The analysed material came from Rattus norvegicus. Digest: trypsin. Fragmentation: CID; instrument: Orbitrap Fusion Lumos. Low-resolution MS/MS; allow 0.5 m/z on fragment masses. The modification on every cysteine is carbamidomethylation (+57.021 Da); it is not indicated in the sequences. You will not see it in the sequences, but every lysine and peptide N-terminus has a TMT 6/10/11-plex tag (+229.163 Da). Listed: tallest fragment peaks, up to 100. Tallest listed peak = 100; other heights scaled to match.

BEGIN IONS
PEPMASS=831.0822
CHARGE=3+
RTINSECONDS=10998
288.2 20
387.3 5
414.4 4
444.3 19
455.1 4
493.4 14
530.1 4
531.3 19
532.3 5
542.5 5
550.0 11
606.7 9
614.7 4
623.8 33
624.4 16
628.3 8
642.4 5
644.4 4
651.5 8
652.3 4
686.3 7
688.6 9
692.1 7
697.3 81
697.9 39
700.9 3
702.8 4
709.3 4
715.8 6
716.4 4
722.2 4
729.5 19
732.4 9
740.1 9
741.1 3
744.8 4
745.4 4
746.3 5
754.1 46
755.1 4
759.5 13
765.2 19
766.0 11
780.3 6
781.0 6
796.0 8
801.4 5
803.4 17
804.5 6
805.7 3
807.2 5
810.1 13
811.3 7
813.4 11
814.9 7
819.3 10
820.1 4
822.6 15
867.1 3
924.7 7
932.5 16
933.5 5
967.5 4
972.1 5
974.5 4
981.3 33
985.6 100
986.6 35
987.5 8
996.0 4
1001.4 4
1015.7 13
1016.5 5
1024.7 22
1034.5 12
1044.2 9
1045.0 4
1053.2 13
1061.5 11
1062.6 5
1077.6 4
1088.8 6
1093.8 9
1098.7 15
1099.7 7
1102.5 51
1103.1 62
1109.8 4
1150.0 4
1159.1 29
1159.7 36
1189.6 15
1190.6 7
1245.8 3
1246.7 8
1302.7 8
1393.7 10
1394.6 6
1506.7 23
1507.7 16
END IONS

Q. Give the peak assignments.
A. 288.2 is y2 +IR, 387.3 is y3 +V, 444.3 is y4 +G, 531.3 is y5 +S, 644.4 is y6 +L, 759.5 is y7 +D, 985.6 is y9 +PE, 493.4 is y9(2+), 1098.7 is y10 +L, 550.0 is y10(2+), 1302.7 is y12 +GM[Oxidation], 715.8 is y13(2+) +Q, 996.0 is y18(2+), 414.4 is b2 +AL, 732.4 is b5 +SCA, 803.4 is b6 +A, 932.5 is b7 +E, 1061.5 is b8 +E, 1189.6 is b9 +Q, 1246.7 is b10 +G, 1393.7 is b11 +M[Oxidation], 697.3 is b11(2+), 1506.7 is b12 +L, 754.1 is b12(2+), 867.1 is b14(2+) +PE, 981.3 is b16(2+) +DL, 1024.7 is b17(2+) +S, 1053.2 is b18(2+) +G, 1102.5 is b19(2+) +V, 1159.1 is b20(2+) +I, 967.5 is y9-H2O, 688.6 is b11-H2O(2+), 1015.7 is b17-H2O(2+), 1044.2 is b18-H2O(2+), 1093.8 is b19-H2O(2+), 1150.0 is b20-H2O(2+), 623.8 is b10(2+) or y11(2+), 532.3 is y5 isotope, 804.5 is b6 isotope, 933.5 is b7 isotope, 986.6 is y9 isotope, 1062.6 is b8 isotope, 1099.7 is y10 isotope, 1190.6 is b9 isotope, 1394.6 is b11 isotope, 1507.7 is b12 isotope

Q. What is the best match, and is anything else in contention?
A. ALSCAAEEQGM[Oxidation]LPEDLSGVIR, probability 99%